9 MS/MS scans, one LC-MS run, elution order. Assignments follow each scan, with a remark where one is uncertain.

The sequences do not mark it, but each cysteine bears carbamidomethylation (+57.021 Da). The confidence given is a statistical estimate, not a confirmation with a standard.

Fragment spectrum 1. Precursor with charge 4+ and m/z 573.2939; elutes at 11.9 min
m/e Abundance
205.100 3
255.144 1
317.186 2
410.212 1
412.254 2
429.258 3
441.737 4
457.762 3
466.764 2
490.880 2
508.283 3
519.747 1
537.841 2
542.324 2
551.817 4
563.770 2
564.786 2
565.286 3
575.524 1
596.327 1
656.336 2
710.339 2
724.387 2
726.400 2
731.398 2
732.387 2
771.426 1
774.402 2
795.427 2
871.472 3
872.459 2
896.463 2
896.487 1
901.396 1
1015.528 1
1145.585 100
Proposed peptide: unidentified

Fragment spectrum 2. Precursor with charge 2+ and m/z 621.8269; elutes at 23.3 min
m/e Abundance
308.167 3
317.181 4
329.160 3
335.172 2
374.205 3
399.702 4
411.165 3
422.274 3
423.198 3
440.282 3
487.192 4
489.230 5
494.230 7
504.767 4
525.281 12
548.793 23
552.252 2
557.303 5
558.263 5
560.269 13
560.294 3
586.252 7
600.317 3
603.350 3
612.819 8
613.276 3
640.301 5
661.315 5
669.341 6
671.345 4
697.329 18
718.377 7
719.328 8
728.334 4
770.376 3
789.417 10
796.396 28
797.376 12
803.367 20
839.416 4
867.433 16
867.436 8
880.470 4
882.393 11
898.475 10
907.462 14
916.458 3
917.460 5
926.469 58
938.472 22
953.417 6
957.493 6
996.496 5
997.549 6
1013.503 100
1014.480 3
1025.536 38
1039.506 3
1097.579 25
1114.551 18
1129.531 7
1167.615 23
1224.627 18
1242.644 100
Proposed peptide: KTPLYDAHVAAG 99%
Modified residues: none
Cleavages seen: 11 of 11
Protein: aminomethyltransferase (gcvT, A0A0H3CD57)
Location: 13-24
Organism: Caulobacter vibrioides
Interpreted peaks:
317.181 y(4)
374.205 int(PLY)
422.274 b(4)-H2O
423.198 int(DAHV)
440.282 b(4)
487.192 int(YDAH)
489.230 int(PLYD)
525.281 y(6)
548.793 b(10)²⁺
560.269 int(PLYDA)
603.350 b(5)
612.819 p-H2O²⁺
640.301 y(7)
697.329 int(PLYDAH)
718.377 b(6)
789.417 b(7)
803.367 y(8)
898.475 a(8)
916.458 y(9)
926.469 b(8)
997.549 a(9)
1013.503 y(10)
1025.536 b(9)
1114.551 y(11)
1167.615 b(11)
1242.644 p

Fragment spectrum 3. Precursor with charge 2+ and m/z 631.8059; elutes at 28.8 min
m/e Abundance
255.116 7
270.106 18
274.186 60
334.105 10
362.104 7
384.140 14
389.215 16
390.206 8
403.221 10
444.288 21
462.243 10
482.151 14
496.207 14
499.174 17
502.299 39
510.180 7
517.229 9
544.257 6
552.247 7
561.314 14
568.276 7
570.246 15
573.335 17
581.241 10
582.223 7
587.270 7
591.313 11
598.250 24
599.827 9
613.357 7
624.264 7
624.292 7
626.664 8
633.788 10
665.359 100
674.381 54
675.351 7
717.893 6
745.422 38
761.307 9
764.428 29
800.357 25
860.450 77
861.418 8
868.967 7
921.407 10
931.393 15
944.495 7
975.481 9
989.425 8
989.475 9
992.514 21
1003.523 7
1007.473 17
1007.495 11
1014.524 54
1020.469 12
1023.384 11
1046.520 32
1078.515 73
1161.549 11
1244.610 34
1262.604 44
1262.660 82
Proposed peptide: TDAN(-17.03)NVYIDVR 35% / TDANN(-17.03)VYIDVR 35% / another sequence or form 30%
Interpreted peaks (first sequence):
270.106 b(3)-H2O
274.186 y(2)
389.215 y(3)
482.151 b(5)-NH3
499.174 b(5)
502.299 y(4)
570.246 a(6)
598.250 b(6)
665.359 y(5)
761.307 b(7)
764.428 y(6)
860.450 y(7)-H2O
975.481 y(8)
989.425 b(9)
1046.520 y(9)
1161.549 y(10)
1262.604 p

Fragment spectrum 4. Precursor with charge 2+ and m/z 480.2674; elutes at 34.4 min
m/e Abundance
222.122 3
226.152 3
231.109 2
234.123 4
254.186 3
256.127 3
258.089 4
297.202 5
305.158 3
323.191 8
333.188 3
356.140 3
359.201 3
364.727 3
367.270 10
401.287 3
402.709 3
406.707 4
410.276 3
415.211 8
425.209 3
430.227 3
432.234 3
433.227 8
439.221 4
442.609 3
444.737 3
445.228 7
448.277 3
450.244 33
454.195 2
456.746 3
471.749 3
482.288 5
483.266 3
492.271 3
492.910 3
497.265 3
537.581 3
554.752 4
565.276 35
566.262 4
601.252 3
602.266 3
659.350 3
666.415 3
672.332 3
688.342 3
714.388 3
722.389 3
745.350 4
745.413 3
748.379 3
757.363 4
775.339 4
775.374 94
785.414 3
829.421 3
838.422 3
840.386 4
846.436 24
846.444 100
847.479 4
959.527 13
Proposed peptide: IVS(-18.01)LDQFR 85% / another sequence or form 15%
Modified residues: dehydration on S3
Cleavages seen: 4 of 7
Protein: Adapter for ClpXP proteolysis of tmRNA-tagged proteins SspB (sspB, A0A0H3C8F2)
Location: 153-160
Organism: Caulobacter vibrioides
Interpreted peaks:
254.186 a(3)
305.158 y(2)-NH3
415.211 y(7)-NH3²⁺
432.234 y(3)-H2O
433.227 y(3)-NH3
450.244 y(3)
471.749 p-NH3²⁺
565.276 y(4)
785.414 b(7)
829.421 y(7)-NH3
846.444 y(7)
959.527 p

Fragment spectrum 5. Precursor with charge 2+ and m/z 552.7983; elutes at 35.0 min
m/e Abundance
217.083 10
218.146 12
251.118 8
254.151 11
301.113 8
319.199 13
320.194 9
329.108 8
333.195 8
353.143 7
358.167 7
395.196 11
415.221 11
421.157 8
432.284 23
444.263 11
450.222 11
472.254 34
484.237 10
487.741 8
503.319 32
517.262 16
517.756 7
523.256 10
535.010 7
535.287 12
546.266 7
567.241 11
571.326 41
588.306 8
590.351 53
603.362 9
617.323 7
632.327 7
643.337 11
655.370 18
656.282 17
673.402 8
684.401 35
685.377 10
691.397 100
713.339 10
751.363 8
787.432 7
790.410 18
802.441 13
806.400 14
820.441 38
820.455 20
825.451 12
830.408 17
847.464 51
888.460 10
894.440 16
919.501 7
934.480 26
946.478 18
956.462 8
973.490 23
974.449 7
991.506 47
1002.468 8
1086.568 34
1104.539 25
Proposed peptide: LGNETSALTAK 99%
Modified residues: none
Cleavages seen: 8 of 10
Protein: DNA topoisomerase 1 (topA, A0A0H3CA12)
Location: 223-233
Organism: Caulobacter vibrioides
Interpreted peaks:
301.113 int(GNE)
319.199 y(3)
432.284 y(4)
487.741 y(10)-NH3²⁺
503.319 y(5)
590.351 y(6)
656.282 b(7)-NH3
691.397 y(7)
820.441 y(8)
934.480 y(9)
973.490 y(10)-H2O
991.506 y(10)

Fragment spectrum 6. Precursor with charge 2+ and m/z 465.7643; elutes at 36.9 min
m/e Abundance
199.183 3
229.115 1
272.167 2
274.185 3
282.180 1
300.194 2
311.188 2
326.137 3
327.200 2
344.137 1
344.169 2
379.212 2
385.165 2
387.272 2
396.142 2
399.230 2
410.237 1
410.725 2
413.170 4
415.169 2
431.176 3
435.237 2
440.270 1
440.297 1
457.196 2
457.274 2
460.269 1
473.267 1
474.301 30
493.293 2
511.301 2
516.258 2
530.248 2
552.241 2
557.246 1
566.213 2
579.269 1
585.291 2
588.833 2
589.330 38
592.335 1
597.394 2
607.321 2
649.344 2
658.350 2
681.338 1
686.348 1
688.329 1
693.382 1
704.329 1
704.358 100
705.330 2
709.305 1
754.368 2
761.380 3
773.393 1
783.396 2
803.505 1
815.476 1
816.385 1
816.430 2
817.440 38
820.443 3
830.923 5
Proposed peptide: LIDDSIVR 99%
Modified residues: none
Cleavages seen: 6 of 7
Protein: Amidophosphoribosyltransferase (purF, A0A0H3C8U0)
Location: 370-377
Organism: Caulobacter vibrioides
Interpreted peaks:
199.183 a(2)
274.185 y(2)
282.180 int(SIV-H2O)
300.194 int(SIV)
344.169 y(6)-NH3²⁺
387.272 y(3)
431.176 int(IDDS)
457.274 y(4)-NH3
474.301 y(4)
589.330 y(5)
686.348 y(6)-H2O
704.358 y(6)
817.440 y(7)

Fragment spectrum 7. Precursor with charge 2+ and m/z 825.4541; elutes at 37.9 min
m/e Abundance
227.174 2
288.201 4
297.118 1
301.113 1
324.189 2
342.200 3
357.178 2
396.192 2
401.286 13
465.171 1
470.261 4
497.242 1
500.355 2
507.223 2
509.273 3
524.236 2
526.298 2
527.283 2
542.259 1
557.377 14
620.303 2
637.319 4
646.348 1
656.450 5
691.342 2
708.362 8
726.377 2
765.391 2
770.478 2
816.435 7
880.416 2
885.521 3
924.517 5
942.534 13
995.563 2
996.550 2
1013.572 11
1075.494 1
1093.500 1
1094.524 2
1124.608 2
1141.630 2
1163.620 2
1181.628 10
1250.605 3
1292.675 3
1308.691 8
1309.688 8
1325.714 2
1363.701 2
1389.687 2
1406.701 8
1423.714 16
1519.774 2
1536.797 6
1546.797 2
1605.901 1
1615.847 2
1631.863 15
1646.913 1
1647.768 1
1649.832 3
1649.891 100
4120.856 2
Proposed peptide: none found

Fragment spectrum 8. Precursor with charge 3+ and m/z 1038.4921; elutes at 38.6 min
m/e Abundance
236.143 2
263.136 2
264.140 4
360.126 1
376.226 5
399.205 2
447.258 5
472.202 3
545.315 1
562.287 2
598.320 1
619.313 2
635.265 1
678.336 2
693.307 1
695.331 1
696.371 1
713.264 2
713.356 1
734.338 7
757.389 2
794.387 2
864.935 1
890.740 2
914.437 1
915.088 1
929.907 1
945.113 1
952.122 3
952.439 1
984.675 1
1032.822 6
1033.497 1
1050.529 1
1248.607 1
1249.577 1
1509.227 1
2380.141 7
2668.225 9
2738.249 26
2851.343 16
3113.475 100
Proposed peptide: VYLAN(+0.98)GDPEGAAEVVAMAPADAKDPDLDAAR 90%
Modified residues: deamidation on N5
Cleavages seen: 9 of 30
Protein: Thioredoxin (CCNA_00109, A0A0H3C5Z7)
Location: 173-203
Organism: Caulobacter vibrioides
Interpreted peaks:
263.136 b(2)
376.226 b(3)
447.258 b(4)
545.315 y(5)
562.287 b(5)
619.313 b(6)
713.356 y(14)²⁺
734.338 b(7)
757.389 y(7)
1032.822 p-NH3³⁺
2380.141 y(24)
2738.249 y(28)
2851.343 y(29)
3113.475 p

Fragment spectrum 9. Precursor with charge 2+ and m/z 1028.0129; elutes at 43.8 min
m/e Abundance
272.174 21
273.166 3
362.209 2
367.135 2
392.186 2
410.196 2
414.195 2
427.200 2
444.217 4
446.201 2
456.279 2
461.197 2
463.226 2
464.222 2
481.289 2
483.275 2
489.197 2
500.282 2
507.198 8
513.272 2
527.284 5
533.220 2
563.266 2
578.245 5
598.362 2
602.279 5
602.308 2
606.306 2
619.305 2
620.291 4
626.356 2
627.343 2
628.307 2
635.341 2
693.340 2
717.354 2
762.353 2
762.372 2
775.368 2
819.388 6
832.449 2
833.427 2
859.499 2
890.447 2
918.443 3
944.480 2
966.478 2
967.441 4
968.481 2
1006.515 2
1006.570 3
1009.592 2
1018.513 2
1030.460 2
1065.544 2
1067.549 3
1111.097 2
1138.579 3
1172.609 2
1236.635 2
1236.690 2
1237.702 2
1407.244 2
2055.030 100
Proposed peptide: DYLDLAAGVAVNTLGHGDPR at M+1 35% / another sequence or form 65%
Interpreted peaks:
272.174 y(2)
367.135 int(GHGD)
392.186 b(3)
427.200 y(4)-NH3
444.217 y(4)
489.197 b(4)-H2O
563.266 y(5)-H2O
602.279 b(5)-H2O
620.291 b(5)
762.372 b(7)
819.388 b(8)
918.443 b(9)
966.478 y(9)
1018.513 p-H2O²⁺
1065.544 y(10)

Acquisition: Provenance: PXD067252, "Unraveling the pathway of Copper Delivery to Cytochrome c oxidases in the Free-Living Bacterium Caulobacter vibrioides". Source organism: Caulobacter vibrioides NA1000. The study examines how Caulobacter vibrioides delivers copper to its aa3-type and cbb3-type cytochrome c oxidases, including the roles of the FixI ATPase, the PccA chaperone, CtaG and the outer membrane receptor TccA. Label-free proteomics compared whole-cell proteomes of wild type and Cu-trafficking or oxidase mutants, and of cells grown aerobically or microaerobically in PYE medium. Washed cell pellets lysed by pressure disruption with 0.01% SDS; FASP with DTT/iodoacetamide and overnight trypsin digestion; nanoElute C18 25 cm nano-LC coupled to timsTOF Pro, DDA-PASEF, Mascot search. Sample conditions: strain: NA1000; material: whole cells. Digestion enzyme: trypsin. The mass spectrometer was timsTOF Pro.